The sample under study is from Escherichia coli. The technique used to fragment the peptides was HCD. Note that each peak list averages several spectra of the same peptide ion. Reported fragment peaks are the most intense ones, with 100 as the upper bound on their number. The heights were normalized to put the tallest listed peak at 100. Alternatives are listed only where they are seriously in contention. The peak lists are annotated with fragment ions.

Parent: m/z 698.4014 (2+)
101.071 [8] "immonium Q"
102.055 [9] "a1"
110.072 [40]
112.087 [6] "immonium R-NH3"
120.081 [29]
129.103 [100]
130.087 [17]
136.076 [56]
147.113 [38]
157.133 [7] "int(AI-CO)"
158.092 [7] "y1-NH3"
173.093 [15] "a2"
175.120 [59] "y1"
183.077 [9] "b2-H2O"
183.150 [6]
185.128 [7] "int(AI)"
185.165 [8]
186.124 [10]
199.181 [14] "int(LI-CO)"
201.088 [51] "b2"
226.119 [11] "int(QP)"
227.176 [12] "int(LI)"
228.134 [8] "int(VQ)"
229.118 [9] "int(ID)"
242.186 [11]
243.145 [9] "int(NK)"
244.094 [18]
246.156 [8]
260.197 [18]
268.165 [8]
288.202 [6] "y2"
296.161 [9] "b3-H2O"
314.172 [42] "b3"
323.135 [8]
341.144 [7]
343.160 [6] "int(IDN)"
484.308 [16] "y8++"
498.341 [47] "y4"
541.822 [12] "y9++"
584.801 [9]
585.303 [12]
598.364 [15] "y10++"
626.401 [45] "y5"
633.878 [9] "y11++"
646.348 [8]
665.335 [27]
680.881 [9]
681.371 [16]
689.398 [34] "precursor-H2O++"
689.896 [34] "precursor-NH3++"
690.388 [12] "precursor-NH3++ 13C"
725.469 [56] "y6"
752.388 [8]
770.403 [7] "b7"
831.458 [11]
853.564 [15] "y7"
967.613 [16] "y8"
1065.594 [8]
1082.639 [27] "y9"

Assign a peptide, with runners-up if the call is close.
EAIDNKVQPLIR
Match probability: 99%

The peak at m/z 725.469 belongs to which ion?
Peak m/z 725.469 -> y6: the last 6 residues (VQPLIR), charge 1+.

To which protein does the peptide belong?
ECF RNA polymerase sigma-E factor (rpoE, P0AGB6), residues 179 to 190.

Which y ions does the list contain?
y1, y2, y4, y5, y6, y7, y8, y9, y10 and y11.